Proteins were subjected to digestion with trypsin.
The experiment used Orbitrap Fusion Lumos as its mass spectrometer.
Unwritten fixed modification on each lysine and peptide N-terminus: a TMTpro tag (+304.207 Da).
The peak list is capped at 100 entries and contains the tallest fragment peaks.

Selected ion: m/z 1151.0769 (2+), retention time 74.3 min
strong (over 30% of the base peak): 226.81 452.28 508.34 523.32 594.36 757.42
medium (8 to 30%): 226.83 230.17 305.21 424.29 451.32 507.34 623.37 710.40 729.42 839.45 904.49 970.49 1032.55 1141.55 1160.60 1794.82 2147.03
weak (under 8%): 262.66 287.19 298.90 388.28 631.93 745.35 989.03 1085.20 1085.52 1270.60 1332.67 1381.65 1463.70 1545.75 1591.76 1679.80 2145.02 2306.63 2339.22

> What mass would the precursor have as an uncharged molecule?
Evaluating 2 × (m/z − 1.00728) gives 2300.139 Da.

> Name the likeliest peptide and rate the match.
FAAYFQQGNMESN[+0.9840]GK (near certain, 99%)

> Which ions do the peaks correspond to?
305.21 -> cleaved tag; 424.29 -> a1; 451.32 -> y1; 452.28 -> b1; 508.34 -> y2; 523.32 -> b2; 594.36 -> b3; 623.37 -> y3; 710.40 -> y4; 729.42 -> a4; 757.42 -> b4; 839.45 -> y5; 904.49 -> b5; 970.49 -> y6; 1032.55 -> b6; 1141.55 -> y8; 1160.60 -> b7; 1591.76 -> b11

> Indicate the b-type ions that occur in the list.
b1, b2, b3, b4, b5, b6, b7 and b11.

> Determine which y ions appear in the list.
y1, y2, y3, y4, y5, y6 and y8.

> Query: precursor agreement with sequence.
Against the calculated m/z of 1151.0769, the error is 0.0 ppm.

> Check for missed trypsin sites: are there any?
Zero missed sites.